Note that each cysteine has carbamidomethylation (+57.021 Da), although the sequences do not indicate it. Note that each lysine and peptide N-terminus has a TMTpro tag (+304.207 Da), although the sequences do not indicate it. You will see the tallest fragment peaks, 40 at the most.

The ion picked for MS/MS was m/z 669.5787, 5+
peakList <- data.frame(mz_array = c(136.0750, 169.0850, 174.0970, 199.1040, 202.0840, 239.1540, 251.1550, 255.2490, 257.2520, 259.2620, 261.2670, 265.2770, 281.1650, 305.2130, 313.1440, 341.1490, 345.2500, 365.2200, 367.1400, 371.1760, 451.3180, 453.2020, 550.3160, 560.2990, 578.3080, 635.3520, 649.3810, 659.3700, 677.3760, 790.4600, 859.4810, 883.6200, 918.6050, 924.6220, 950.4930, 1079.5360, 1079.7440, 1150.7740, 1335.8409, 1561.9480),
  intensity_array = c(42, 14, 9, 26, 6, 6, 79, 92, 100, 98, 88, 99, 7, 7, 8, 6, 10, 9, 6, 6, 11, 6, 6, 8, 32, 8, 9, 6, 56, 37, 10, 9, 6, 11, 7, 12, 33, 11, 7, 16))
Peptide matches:
1) DGTVLCELINSLYPEGQAPVKK - near certain
Modified residues: only the fixed ones; Calculated mass: 3342.8679 Da; Error: -3.2 ppm; Intensity explained: 30%; Cleavages seen: 10 of 21; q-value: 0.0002; Order not fixed by the main ion series: D1-T3, L8-Y13, P14-Q17, P19-V20
Peaks accounted for: 136.08 immonium Y, 305.21 whole tag, 451.32 y1, 550.32 a3, 560.30 b3-H2O, 578.31 b3, 649.38 a4, 659.37 b4-H2O, 677.38 b4, 790.46 b5, 883.62 y2, 950.49 b6, 1079.54 b7, 1079.74 y4, 1150.77 y5, 1561.95 y9

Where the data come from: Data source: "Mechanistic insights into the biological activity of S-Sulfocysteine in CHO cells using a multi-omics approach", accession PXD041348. This one is from Cricetulus griseus. Experimental condition: run type: fraction series; strain: CHO-K1 GS; material: cells; extract: tryptic peptides, high pH reversed-phase fraction; fraction: fraction 4. Peptides were produced with trypsin as the protease. Data were collected on timsTOF Pro.